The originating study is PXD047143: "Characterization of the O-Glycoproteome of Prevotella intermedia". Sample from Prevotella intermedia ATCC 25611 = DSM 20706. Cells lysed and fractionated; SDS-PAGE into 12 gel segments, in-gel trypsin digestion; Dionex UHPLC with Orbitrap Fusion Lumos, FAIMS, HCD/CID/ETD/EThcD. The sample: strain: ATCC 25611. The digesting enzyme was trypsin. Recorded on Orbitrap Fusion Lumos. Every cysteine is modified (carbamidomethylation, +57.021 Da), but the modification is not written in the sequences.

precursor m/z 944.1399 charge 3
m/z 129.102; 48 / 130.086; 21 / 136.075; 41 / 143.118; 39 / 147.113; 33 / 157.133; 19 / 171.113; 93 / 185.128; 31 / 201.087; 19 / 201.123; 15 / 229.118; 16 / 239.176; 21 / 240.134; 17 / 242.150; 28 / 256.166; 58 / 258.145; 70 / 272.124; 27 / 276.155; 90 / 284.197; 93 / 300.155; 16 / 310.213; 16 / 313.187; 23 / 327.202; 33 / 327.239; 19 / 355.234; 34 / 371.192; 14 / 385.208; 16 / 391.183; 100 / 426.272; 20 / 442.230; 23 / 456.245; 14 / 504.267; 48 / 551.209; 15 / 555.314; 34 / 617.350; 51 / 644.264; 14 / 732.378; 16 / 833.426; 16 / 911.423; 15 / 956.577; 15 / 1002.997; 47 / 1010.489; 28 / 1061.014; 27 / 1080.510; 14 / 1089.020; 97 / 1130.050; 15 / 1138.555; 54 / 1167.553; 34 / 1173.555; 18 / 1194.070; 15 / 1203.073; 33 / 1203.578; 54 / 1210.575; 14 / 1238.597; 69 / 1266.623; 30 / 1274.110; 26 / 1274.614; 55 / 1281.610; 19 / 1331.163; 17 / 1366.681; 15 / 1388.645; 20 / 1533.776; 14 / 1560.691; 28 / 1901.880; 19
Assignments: {"y(1)+": 147.113, "y(2)+": 276.155, "y(3)+": 391.183, "y(4)+": 504.267, "y(5)+": 617.350, "y(6)+": 732.378, "y(7)+": 833.426, "y(10)+": 1167.553, "y(11)+": 1266.623, "y(14)+": 1533.776, "y(18)++": 1002.997, "y(20)++": 1089.020, "y(21)++": 1138.555, "y(22)++": 1203.073, "y(23)++": 1238.597, "y(24)++": 1274.110, "b(2)+": 171.113, "b(3)+": 284.197, "b(4)+": 355.234, "b(5)+": 426.272, "b(6)+": 555.314, "y(1)-H2O+": 129.102, "y(1)-NH3+": 130.086, "y(2)-H2O+": 258.145, "y(20)-NH3++": 1080.510, "y(21)-NH3++": 1130.050, "y(22)-H2O++": 1194.070, "a(2)+": 143.118, "a(4)+": 327.239, "int AL-CO": 157.133, "int AL": 185.128, "int AE": 201.087, "int EV-CO": 201.123, "int EV": 229.118, "int ALA": 256.166, "int AAE": 272.124, "int AEV": 300.155, "int ALAA": 327.202, "int AAEV": 371.192, "int LAAE": 385.208, "imm(Y)": 136.075, "y(22)++ 13C": 1203.578, "y(24)++ 13C": 1274.614}
Top candidate: VALAAEVGDGEERPAVVYGNTDIIDEK (very high, 99%)
PTMs: none | Chemical formula: C122H196N32O45 | Theoretical neutral mass: 2829.4032 Da | Precursor error: -1.9 ppm | Backbone bonds with an ion: 17 of 26 | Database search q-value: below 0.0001 | Neutral mass: 2829.398 Da | Residues the ladder does not order: V1-A2, G8-D9, G10-R13, P14-V16, Y18-N20